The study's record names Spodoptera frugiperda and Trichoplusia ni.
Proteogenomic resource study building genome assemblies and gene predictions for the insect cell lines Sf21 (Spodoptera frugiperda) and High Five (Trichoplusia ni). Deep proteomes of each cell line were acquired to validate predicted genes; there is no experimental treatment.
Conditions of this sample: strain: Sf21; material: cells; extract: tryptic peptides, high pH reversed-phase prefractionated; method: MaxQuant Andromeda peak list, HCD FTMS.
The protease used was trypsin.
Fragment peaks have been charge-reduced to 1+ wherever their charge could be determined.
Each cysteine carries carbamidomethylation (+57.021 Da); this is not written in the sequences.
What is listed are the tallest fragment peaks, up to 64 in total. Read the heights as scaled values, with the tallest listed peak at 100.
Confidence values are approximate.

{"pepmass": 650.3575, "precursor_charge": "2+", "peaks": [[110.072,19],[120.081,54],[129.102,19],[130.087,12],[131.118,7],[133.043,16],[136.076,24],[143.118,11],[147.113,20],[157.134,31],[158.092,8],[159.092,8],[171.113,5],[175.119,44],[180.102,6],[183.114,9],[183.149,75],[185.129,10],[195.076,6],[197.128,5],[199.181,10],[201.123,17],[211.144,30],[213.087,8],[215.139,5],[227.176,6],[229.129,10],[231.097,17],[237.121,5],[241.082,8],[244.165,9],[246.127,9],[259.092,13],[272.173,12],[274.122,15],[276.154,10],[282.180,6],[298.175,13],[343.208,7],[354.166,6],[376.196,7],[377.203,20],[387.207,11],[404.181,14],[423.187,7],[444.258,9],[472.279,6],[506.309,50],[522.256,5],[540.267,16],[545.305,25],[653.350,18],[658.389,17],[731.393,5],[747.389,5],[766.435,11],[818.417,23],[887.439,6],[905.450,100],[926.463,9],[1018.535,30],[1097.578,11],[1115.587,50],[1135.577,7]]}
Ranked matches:
1) ALPLSCLTTAPR (almost certain)
PTMs: only the fixed ones
Monoisotopic mass: 1298.7017 Da
Mass error: -0.9 ppm
Intensity explained: 39%
Bonds covered: 10 of 11
Observed mass: 1298.700 Da
Termini: one end was not made by the enzyme
Residues whose order the peaks leave open: A1-L2
Identified fragments: y1 = 175.119; y2 = 272.173; y3 = 343.208; y4 = 444.258; y5 = 545.305; y6 = 658.389; y7 = 818.417; y8 = 905.450; y9 = 1018.535; y10 = 1115.587; b2 = 185.129; b3 = 282.180; y1-17 = 158.092; y8-18 = 887.439; y10-18 = 1097.578; a2 = 157.134; int. PLS = 298.175; imm(C(cam)) = 133.043